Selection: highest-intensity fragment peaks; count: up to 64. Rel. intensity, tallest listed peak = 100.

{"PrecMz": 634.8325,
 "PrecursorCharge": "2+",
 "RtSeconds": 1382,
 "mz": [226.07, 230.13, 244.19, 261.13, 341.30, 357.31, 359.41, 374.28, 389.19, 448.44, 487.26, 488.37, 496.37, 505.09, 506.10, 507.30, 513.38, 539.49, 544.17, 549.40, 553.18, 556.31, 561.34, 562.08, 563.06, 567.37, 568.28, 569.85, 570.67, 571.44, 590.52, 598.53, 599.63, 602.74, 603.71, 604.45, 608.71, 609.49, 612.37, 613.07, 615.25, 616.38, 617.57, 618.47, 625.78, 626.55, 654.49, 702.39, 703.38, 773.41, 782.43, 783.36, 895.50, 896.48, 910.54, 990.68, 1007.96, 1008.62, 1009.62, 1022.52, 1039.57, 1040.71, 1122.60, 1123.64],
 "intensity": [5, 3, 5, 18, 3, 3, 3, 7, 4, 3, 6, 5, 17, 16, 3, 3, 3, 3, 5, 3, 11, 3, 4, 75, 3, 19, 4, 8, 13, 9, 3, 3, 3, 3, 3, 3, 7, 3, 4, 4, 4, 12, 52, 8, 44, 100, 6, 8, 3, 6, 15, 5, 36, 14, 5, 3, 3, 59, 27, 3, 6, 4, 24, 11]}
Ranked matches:
* TKEHASQILNQ [99%]
Modifications: none
Precursor mass error: -1.3 ppm
Share of listed intensity explained: 60%
Bond coverage: 9 of 10
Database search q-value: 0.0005
Labelled peaks: 562.08 b10^2, 1008.62 b9, 625.78 precursor-H2O^2, 895.50 b8, 1009.62 b9 iso1, 1122.60 b10, 567.37 b5, 261.13 y2, 496.37 b4, 505.09 b9^2, 782.43 b7, 896.48 b8 iso1, 1123.64 b10 iso1, 702.39 y6, 374.28 y3, 487.26 y4, 654.49 b6, 1039.57 y9, 773.41 y7, 244.19 y2-NH3, 783.36 b7 iso1, 910.54 y8, 568.28 b5 iso1, 1040.71 y9 iso1, 357.31 y3-NH3, 549.40 b5-H2O, 1022.52 y9-NH3, 341.30 b3-H2O, 703.38 y6 iso1, 230.13 b2

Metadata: Sample species: Bacteroides thetaiotaomicron. Sample details: strain: 3731. Digest: trypsin. The spectra come from LTQ Orbitrap Classic, and fragmentation was by CID. Fragment tolerance: 0.5 m/z.